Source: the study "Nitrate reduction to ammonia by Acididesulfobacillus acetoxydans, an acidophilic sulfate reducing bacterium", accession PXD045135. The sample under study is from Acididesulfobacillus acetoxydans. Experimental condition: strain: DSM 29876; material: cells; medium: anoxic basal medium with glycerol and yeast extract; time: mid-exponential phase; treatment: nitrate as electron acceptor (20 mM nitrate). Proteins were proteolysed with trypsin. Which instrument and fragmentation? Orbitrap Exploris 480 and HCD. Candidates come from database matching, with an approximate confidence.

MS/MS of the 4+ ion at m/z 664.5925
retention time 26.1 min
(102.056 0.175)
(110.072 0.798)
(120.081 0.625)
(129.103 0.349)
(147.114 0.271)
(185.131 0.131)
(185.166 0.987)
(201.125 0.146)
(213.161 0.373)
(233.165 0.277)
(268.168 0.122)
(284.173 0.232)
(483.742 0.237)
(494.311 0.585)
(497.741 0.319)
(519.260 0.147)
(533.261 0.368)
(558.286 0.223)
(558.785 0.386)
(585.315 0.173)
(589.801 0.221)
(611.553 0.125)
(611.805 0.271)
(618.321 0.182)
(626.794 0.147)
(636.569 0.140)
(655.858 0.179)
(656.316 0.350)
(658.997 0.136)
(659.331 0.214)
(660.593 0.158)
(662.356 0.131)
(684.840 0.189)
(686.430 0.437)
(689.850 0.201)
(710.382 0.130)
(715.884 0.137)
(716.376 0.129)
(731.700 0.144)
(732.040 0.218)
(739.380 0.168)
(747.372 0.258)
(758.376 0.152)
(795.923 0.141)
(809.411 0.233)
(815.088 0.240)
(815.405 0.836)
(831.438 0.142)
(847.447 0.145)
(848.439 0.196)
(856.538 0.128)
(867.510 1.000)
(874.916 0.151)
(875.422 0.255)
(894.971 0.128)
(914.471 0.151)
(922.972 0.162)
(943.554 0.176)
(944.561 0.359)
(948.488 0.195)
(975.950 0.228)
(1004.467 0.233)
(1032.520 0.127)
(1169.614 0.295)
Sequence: LVSYHEAGHALVGEMLTHTDPLHK
Conf.: very strong, 99%
Modifications: none | Molecular formula: C118H183N33O35S | Explained intensity: 39% | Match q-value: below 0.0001 | Source protein: ATP-dependent zinc metalloprotease FtsH (ftsH, A0A8S0W6J9) | Position in protein: 415-438 | Organism: Acididesulfobacillus acetoxydans | Measured neutral mass: 2654.341 Da | Order not shown by the fragments: L1-V2, S3-Y4, H5-H9, G13-L16, T19-D20, P21-L22
Explained peaks: 147.11 [y1], 284.17 [y2], 494.31 [y4], 710.38 [y6], 847.45 [y7], 948.49 [y8], 689.85 [y12++], 739.38 [y13++], 795.92 [y14++], 831.44 [y15++], 731.70 [y20+++], 611.55 [y22++++], 213.16 [b2], 497.74 [b9++], 533.26 [b10++], 589.80 [b11++], 129.10 [y1-H2O], 185.17 [a2], 102.06 [imm. E], 110.07 [imm. H], 611.81 [y22++++ isotope], 732.04 [y20+++ isotope]
Probably co-isolated: VKDAHMFVGALPGESIEQEENISR (4+), giving 618.32 [y5], 747.37 [y6], 875.42 [y7], 1004.47 [y8], 1169.61 [b11]